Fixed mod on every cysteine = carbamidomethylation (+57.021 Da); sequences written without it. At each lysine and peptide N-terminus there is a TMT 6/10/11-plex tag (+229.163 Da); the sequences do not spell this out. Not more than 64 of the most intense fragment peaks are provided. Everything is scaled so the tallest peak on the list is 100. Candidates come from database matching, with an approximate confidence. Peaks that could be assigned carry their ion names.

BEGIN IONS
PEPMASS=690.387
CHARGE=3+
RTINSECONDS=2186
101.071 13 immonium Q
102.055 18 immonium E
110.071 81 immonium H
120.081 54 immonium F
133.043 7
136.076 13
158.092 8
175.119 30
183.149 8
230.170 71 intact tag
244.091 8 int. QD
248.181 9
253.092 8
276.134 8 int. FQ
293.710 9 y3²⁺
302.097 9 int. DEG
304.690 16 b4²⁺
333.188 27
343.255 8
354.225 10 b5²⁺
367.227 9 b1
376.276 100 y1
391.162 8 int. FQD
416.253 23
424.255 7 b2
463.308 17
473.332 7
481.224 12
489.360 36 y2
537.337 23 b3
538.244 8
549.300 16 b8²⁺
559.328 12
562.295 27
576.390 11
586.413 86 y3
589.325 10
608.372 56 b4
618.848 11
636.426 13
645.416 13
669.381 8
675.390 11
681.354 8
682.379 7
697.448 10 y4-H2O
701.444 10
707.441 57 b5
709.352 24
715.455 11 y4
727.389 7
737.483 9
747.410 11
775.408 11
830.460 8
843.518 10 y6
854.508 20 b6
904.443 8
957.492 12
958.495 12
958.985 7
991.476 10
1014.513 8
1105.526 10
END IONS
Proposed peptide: HGLAVFQDEGAEPLK (0.99)
Molecular formula: C88[13C]8H151N21[15N]2O27
Monoisotopic mass: 2068.1359 Da
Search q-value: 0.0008
Neutral mass: 2068.139 Da
Peptide ends: one end was not made by the enzyme
Order not fixed by the main ion series: Q7-D8, G10-A11

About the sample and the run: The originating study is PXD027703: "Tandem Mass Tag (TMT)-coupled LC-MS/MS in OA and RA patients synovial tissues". The sample was taken from Homo sapiens. The sample: run type: fraction series; material: synovial tissue; mixed groups: rheumatoid arthritis pools and osteoarthritis pools; extract: high pH reversed-phase peptide fraction. Proteins were digested with trypsin. MS/MS on Q Exactive, fragmentation by HCD.